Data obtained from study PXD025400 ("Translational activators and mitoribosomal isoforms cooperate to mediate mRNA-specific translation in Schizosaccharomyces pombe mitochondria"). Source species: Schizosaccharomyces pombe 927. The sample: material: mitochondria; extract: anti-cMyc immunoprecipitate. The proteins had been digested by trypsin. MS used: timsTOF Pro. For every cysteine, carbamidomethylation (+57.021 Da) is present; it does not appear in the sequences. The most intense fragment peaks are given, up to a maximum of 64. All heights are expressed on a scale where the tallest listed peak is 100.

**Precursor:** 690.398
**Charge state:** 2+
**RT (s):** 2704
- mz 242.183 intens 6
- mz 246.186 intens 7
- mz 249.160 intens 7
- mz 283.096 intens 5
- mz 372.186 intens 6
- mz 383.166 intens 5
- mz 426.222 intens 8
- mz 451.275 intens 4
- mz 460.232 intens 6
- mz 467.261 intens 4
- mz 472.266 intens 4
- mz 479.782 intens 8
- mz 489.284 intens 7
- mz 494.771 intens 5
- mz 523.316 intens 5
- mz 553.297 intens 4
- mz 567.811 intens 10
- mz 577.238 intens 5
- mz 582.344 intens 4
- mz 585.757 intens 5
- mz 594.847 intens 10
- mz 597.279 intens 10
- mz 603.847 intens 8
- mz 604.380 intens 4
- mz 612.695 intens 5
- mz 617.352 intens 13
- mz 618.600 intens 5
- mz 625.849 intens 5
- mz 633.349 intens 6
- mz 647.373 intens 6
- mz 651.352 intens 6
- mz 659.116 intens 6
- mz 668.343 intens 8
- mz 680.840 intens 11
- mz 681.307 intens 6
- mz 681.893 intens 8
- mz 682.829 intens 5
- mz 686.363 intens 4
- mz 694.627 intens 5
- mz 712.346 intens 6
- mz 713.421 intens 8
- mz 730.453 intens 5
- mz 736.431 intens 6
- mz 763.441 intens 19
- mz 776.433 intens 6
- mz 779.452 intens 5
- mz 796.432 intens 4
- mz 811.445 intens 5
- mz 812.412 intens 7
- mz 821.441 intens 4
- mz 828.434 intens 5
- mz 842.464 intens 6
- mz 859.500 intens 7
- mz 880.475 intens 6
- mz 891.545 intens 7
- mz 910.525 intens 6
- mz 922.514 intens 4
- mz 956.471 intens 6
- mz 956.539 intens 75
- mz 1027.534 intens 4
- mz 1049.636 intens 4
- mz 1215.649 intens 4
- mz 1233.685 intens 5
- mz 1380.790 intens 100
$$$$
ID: [Gln->pyro-Glu]-QALKPEIKNEVK (confidence 99%)
Modifications: cyclisation to pyroglutamate on the N-terminus
Protein match: Putative ATP synthase subunit epsilon, mitochondrial (atp15, P87316)
Taxon: Schizosaccharomyces pombe
Observed mass: 1378.781 Da
Peaks accounted for:
494.771  b9-17^2
567.811  b10^2
617.352  y5
681.893  precursor-17^2
713.421  y6-17
730.453  y6
763.441  b7
842.464  y7-17
859.500  y7
891.545  b8
956.539  y8
1233.685  b11